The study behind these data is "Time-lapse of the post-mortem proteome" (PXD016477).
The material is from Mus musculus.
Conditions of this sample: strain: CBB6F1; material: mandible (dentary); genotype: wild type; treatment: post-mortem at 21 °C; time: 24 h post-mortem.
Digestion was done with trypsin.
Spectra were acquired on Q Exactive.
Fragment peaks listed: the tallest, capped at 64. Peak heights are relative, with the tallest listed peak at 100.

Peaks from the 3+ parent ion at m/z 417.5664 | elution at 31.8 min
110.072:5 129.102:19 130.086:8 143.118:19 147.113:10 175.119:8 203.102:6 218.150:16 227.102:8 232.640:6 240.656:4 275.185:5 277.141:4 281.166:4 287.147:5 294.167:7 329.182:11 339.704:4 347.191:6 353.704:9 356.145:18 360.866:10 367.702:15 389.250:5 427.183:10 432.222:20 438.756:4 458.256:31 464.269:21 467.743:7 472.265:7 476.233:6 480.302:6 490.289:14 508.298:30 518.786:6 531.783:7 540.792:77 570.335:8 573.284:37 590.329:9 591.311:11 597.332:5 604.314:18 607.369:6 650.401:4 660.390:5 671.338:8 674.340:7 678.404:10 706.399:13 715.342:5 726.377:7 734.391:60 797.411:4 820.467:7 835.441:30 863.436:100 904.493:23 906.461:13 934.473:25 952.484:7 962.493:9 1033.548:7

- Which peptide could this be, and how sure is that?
  AVHRITPEEAK
Reliability: almost certain

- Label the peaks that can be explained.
  - y9(2+), 540.792
- y5, 573.284
- internal HRIT, 508.298
- b8, 904.493
- b4, 464.269
- a2, 143.118
- y1-H2O, 129.102
- internal PEE, 356.145
- y2, 218.150
- y3-H2O, 329.182
- internal PEEA, 427.183
- b6, 678.404
- y9(3+), 360.866
- y1, 147.113
- y10(2+), 590.329
- y1-NH3, 130.086
- y8(2+), 472.265
- y9-H2O(2+), 531.783
- y6, 674.340
- b9, 1033.548
- y4, 476.233
- b4(2+), 232.640
- y3, 347.191
- y5(2+), 287.147
- imm(H), 110.072
- b6-H2O, 660.390
- b6(2+), 339.704